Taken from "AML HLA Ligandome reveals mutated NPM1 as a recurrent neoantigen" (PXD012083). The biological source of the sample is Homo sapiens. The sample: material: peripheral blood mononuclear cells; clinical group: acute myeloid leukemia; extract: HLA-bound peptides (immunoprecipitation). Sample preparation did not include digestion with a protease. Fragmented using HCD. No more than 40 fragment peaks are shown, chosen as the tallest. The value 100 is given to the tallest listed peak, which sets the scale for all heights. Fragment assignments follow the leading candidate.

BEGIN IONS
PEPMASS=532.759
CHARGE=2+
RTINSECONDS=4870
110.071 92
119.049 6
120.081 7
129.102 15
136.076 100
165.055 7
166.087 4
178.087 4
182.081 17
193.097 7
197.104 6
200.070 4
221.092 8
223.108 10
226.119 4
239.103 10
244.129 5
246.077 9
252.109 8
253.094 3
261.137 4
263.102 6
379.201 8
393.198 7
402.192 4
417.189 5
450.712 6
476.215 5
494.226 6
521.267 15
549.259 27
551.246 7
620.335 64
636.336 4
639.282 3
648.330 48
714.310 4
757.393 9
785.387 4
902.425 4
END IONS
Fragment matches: 110.071 is imm H, 620.335 is a6, 648.330 is b6, 549.259 is b5, 521.267 is a5, 757.393 is a7, 120.081 is imm F, 393.198 is b7 2+, 197.104 is b2-NH3, 263.102 is y2-NH3, 417.189 is y3, 785.387 is b7, 402.192 is b4, 166.087 is y1
Likeliest peptide: GRMGFVHNF
Chance of being right: 0.99
Alternative assignments: n/a
Molecular formula: C48H69N15O11S
Calculated mass: 1063.5022 Da
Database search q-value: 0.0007
From protein: RAS guanyl-releasing protein 2 (RASGRP2, Q7LDG7)
Location: 493-501
Species: Homo sapiens
Stretches of unproven order: G1-G4